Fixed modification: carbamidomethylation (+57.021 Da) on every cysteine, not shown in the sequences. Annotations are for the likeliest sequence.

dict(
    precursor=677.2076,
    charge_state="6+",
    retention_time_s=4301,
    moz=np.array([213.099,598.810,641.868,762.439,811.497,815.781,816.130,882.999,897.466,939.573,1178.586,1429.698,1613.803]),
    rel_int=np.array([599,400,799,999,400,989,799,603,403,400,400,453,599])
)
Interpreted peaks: y11^2+ = 641.868 | y13^2+ +QI = 762.439 | y15^2+ +LQ = 882.999 | y16^2+ +L = 939.573 | y22^3+ = 815.781 | b11^2+ = 598.810 | b15 = 1613.803 | b11-H2O = 1178.586
Peptide: AIVDVHFDPTTAFQAPDVGQALLQQIQVSRPWALAVR, 0.60
Measured neutral mass: 4057.202 Da

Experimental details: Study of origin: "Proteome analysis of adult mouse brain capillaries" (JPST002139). Sample source (organism): Mus musculus. Conditions of this sample: time: adult. Protease used: trypsin. Note that the instrument was TripleTOF 5600.